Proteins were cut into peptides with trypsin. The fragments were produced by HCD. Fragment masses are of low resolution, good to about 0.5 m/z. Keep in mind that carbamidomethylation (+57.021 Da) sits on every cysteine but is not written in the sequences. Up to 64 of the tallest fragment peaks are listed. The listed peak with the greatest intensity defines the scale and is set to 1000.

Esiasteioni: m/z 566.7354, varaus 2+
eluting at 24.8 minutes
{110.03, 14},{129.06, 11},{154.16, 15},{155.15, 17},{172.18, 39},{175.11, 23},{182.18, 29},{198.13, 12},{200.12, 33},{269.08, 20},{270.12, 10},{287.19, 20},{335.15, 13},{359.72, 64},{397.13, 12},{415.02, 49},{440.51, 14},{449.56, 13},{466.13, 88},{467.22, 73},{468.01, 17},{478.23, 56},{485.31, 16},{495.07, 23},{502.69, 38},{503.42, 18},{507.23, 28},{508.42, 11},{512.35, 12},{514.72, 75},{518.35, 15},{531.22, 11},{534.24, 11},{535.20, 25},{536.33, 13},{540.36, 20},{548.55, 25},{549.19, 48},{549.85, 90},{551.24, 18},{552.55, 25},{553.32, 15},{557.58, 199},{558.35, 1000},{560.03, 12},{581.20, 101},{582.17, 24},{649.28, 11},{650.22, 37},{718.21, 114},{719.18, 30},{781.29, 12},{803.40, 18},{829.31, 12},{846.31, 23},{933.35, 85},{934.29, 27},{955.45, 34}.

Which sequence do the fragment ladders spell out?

At charge 2+, a precursor m/z of 566.7354 gives a neutral mass of 1131.456 Da.

y ladder, starting at 19.018 for water plus a proton, read from the C-terminus:
y1 175.11: +156.09 = R
y2 335.15: +160.04 = C(+57.02)
y3 466.13: +130.98 = M
y4 581.20: +115.07 = D
y5 718.21: +137.01 = H
y6 846.31: +128.10 = K/Q
y7 933.35: +87.04 = S
Intact peptide (MH+) less the final y ion: 199.11 = maybe A + K/Q; order not shown

b ladder, starting at 1.007 for a proton, read from the N-terminus:
b2 200.12: +199.11 = maybe A + K/Q; order not shown
b3 287.19: +87.07 = S

Together the steps give [gap 199.11]S(K/Q)HDMCR, with each open stretch written as its mass.

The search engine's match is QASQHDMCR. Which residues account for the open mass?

199.11: QA, 199.096 by calculation
The whole peptide comes to 1131.455 Da, against 1131.456 measured.

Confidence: confident
Ions assigned:
172.18 → a2
175.11 → y1
182.18 → b2-H2O
200.12 → b2
287.19 → b3
335.15 → y2
359.72 → y5^2+
466.13 → y3
502.69 → y8^2+
535.20 → b5-NH3
557.58 → precursor-H2O^2+
581.20 → y4
582.17 → y4 iso1
650.22 → b6-NH3
718.21 → y5
719.18 → y5 iso1
846.31 → y6
933.35 → y7
934.29 → y7 iso1